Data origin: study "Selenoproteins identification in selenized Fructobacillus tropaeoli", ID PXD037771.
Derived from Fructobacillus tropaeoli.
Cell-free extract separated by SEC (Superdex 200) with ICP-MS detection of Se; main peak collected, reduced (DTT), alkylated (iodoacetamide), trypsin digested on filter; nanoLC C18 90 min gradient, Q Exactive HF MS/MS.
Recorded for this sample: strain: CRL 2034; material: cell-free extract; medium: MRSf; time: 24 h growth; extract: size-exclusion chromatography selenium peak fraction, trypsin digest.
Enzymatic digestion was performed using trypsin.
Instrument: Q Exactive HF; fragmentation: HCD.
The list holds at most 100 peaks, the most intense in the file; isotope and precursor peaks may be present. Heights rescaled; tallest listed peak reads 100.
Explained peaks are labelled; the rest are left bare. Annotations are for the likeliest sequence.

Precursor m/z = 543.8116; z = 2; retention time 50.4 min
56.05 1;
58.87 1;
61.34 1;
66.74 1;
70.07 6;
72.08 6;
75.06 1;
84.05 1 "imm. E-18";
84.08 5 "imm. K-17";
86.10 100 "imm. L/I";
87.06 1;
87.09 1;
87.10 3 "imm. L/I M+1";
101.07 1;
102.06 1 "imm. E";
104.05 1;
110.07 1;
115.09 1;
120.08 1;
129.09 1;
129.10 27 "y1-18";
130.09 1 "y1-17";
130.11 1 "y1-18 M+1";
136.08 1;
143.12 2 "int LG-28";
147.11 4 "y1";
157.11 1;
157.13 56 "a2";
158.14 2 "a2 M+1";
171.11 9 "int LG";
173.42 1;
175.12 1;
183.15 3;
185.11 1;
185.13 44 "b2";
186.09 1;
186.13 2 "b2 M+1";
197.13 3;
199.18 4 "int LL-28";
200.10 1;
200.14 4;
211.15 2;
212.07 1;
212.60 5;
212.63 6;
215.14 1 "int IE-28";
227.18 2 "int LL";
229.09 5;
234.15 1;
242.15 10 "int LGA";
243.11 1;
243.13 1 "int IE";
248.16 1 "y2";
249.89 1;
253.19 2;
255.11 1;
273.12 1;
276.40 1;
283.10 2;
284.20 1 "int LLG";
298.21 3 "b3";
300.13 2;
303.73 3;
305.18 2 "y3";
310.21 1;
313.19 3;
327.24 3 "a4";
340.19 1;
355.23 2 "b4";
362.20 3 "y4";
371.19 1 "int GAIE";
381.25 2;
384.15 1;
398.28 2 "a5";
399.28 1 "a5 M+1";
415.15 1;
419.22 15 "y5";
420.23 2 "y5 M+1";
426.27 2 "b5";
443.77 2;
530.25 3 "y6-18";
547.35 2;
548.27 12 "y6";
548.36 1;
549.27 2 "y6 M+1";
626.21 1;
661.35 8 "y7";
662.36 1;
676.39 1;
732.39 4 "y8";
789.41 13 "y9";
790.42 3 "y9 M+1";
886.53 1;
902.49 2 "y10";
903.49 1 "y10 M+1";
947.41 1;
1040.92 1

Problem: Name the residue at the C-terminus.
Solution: K, lysine.

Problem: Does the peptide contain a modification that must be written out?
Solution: No, none to report.

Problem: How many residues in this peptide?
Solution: 12 residues long.

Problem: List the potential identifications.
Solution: ALLGAIEGGGTK
Match probability: 0.99

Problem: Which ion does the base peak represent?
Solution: The peak at m/z 86.10 is assigned to imm. L/I, which represents the immonium ion of leucine or isoleucine.

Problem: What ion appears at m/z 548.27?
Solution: m/z: 548.27 | Ion: y6 | Description: the last 6 residues (EGGGTK), charge 1+